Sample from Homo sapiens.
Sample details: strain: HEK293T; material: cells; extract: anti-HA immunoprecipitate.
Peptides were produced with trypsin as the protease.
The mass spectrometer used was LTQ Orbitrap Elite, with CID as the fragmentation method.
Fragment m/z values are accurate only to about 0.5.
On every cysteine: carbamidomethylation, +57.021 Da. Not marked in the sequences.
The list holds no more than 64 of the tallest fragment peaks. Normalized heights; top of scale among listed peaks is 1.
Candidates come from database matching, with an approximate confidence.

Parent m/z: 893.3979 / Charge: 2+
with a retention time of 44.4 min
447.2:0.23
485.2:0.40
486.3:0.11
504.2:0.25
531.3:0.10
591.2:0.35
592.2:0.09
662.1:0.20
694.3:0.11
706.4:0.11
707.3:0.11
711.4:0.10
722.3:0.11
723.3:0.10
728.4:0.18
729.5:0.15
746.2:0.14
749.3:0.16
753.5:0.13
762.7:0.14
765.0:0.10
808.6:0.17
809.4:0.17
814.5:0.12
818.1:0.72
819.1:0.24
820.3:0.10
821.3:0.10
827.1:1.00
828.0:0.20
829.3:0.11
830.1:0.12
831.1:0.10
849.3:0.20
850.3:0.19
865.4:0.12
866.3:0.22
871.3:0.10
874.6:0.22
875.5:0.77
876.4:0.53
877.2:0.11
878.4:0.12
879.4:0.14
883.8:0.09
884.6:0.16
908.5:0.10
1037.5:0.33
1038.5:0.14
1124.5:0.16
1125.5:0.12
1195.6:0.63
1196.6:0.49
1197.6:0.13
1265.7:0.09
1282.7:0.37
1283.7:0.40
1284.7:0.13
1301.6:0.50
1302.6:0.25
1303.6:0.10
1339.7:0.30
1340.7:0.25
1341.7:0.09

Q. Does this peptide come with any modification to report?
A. Negative.

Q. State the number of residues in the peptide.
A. 19 residues long.

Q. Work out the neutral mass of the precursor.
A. (m/z − 1.00728) × 2 = 1784.781 Da.

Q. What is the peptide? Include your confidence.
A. AGEARPGPTAESASGPSED
ID confidence: firm, 99%

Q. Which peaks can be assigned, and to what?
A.
y4: 447.2
b5: 485.2
b5 13C: 486.3
y5: 504.2
y6: 591.2
y6 13C: 592.2
y8: 749.3
y16^2: 765.0
b18^2: 827.1
y9: 878.4
precursor-H2O^2: 884.6
b10: 908.5
b11: 1037.5
b11 13C: 1038.5
b12: 1124.5
b12 13C: 1125.5
b13: 1195.6
b13 13C: 1196.6
b14-NH3: 1265.7
b14: 1282.7
y14: 1301.6
y14 13C: 1302.6
b15: 1339.7
b15 13C: 1340.7

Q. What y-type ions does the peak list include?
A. y4, y5, y6, y8, y9, y14 and y16.

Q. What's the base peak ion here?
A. The identity of the m/z 827.1 peak is b18^2: the first 18 residues (AGEARPGPTAESASGPSE), charge 2+.